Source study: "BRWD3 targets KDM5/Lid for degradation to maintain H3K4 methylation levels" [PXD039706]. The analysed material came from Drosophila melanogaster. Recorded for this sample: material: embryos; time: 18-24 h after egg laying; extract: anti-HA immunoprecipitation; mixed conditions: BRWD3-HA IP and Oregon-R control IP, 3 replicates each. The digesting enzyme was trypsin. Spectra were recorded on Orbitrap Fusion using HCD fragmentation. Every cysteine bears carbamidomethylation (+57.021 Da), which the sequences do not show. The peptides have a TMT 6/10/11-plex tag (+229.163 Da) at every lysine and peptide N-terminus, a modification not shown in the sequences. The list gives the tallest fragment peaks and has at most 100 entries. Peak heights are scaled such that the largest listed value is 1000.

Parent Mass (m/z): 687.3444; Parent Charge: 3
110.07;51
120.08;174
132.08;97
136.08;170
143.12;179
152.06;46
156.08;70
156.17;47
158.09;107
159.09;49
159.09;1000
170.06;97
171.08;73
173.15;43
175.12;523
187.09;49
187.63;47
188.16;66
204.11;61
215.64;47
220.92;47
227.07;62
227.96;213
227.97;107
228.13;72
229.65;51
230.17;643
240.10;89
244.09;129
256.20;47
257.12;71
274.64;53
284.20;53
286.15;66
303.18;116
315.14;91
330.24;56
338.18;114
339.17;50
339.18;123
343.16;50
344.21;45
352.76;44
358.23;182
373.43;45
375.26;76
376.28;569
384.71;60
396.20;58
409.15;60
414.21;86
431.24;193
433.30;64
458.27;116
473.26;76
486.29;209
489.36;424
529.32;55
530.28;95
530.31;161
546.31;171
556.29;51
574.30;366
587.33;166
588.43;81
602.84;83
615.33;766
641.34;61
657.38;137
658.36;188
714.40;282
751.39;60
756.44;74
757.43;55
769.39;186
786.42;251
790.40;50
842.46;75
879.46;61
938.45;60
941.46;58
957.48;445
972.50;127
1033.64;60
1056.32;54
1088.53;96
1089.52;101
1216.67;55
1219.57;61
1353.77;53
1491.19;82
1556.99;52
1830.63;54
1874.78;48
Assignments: 158.09 = y1-NH3, 159.09 = imm(W), 175.12 = y1, 228.13 = internal-VQ, 230.17 = cleaved tag, 244.09 = internal-QD, 257.12 = internal-QQ, 286.15 = y2-NH3, 303.18 = y2, 315.14 = internal-WQ, 330.24 = a1, 343.16 = internal-VQD, 358.23 = b1, 414.21 = y3-NH3, 431.24 = y3, 486.29 = b2, 530.31 = y4, 587.33 = a3, 615.33 = b3, 641.34 = y5-NH3, 658.36 = y5, 714.40 = b4, 769.39 = y6-NH3, 786.42 = y6, 842.46 = b5, 957.48 = b6, 972.50 = y7, 1088.53 = b7, 1089.52 = b7 isotope
Suggested sequence: QQEVQDMWQQVQQR, very strong, 99%
Mods: only the fixed ones; Elemental formula: C84[13C]4H139N26[15N]O28S; Calculated mass: 2059.0108 Da; Precursor error: +0.3 ppm; Explained intensity: 52%; Bond coverage: 13 of 13; Protein match: Karst, isoform E (kst, A8JNJ6); Location: 1212-1225; Protein's organism: Drosophila melanogaster